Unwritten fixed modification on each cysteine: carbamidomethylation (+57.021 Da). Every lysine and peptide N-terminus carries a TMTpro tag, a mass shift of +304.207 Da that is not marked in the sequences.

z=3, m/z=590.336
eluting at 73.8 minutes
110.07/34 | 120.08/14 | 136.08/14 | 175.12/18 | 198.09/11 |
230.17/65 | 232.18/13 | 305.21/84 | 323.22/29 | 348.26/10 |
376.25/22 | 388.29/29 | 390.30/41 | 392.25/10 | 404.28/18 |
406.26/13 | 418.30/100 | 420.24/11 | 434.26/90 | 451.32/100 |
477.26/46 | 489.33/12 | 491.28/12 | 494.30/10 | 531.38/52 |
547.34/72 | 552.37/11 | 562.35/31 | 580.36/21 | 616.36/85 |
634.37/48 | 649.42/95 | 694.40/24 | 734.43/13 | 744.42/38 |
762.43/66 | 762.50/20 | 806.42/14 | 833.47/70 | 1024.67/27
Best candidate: ELSQALENEK, 99%
PTMs: only the fixed ones; Monoisotopic mass: 1767.9864 Da; Bond coverage: 8 of 9; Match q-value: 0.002; Organism: Mus musculus
Assigned peaks:
- 451.32: y_1+
- 580.36: y_2+
- 694.40: y_3+
- 434.26: b_1+
- 547.34: b_2+
- 634.37: b_3+
- 762.43: b_4+
- 833.47: b_5+
- 562.35: y_2-H2O+
- 806.42: y_4-NH3+
- 616.36: b_3-H2O+
- 744.42: b_4-H2O+
- 406.26: a_1+
- 734.43: a_4+
- 305.21: tag ion

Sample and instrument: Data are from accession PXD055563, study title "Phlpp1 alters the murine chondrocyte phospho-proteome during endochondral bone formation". The sample was taken from Mus musculus. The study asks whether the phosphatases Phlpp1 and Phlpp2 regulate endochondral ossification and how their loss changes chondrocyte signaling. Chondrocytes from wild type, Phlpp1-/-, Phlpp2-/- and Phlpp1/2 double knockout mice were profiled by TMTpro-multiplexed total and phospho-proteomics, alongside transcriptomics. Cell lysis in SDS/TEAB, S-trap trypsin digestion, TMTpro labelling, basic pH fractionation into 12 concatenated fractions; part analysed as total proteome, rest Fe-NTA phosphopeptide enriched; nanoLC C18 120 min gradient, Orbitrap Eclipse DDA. The sample: material: chondrocytes; extract: total protein (unenriched); fraction: 09. Digestion of the proteins employed trypsin.